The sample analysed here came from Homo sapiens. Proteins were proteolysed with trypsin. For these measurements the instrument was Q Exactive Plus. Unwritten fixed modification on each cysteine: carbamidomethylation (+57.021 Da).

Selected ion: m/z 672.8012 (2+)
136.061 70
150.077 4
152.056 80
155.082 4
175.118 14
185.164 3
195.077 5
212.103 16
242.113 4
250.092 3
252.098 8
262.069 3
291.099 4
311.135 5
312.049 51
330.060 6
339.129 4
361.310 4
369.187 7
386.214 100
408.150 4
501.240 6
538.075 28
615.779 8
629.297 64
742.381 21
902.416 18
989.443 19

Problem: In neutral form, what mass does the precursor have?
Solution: The neutral mass is 1343.588 Da, from (m/z − 1.00728) × 2.

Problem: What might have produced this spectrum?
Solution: NPGSSCIGADPNR (99%)

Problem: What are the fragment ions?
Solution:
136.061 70 ?
150.077 4 ?
152.056 80 ?
155.082 4 internal PG
175.118 14 y1
185.164 3 ?
195.077 5 b2-17
212.103 16 b2
242.113 4 internal PGS
250.092 3 ?
252.098 8 b3-17
262.069 3 ?
291.099 4 ?
311.135 5 ?
312.049 51 ?
330.060 6 ?
339.129 4 b4-17
361.310 4 ?
369.187 7 y3-17
386.214 100 y3
408.150 4 ?
501.240 6 y4
538.075 28 ?
615.779 8 y12^2
629.297 64 y6
742.381 21 y7
902.416 18 y8
989.443 19 y9

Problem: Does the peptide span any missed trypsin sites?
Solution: No missed sites.

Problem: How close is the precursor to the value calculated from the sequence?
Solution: The deviation from the calculated m/z of 672.8017 is -0.7 ppm.